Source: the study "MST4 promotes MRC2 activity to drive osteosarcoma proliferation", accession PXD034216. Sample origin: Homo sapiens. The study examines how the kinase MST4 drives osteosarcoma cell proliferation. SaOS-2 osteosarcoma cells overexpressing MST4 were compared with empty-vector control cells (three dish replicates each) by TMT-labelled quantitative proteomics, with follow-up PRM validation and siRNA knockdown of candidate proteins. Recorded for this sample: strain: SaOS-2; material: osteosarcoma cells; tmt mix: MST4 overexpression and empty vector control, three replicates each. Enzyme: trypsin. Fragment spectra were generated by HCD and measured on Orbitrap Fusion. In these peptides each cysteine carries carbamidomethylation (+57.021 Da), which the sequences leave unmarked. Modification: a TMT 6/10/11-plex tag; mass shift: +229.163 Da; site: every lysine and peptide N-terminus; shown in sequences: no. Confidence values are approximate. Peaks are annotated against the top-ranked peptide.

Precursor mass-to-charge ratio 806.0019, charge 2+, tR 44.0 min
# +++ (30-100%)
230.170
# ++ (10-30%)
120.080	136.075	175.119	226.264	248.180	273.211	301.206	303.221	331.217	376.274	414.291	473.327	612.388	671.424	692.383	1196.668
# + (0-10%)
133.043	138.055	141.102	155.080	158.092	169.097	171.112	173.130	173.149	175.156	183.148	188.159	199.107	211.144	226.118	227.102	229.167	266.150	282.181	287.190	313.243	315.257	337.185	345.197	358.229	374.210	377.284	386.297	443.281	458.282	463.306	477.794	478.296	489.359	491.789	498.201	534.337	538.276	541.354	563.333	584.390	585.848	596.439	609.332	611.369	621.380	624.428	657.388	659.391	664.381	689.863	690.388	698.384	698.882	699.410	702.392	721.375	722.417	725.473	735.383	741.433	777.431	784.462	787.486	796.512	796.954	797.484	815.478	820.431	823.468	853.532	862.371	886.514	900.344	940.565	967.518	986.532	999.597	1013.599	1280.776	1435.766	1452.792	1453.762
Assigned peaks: y1 +K at 376.274, y2 +P at 473.327, y4 +PT at 671.424, y6 +GS at 815.478, y7 +A at 886.514, y8 +L at 999.597, y11 +PLA at 1280.776, b1 +T at 331.217, b3 +PL at 541.354, b4 +A at 612.388, b5 +L at 725.473, b6 +A at 796.512, b7 +G at 853.532, b8 +S at 940.565, y5-NH3 at 741.433, y8-NH3^2+ at 491.789, a1 at 303.221, a4 at 584.390, precursor-NH3^2+ at 797.484, internal-PLA at 282.181, whole tag at 230.170
Likeliest peptide: TPLALAGSPTPK 0.90
Mods: only the fixed ones
Formula: C68[13C]8H129N15[15N]2O20
Theoretical neutral mass: 1609.9809 Da
Precursor mass error: +5.2 ppm
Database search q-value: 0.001
Source protein: Protein Wiz (WIZ, O95785)
Precursor neutral mass: 1609.989 Da
Order not shown by the fragments: P2-L3, P9-T10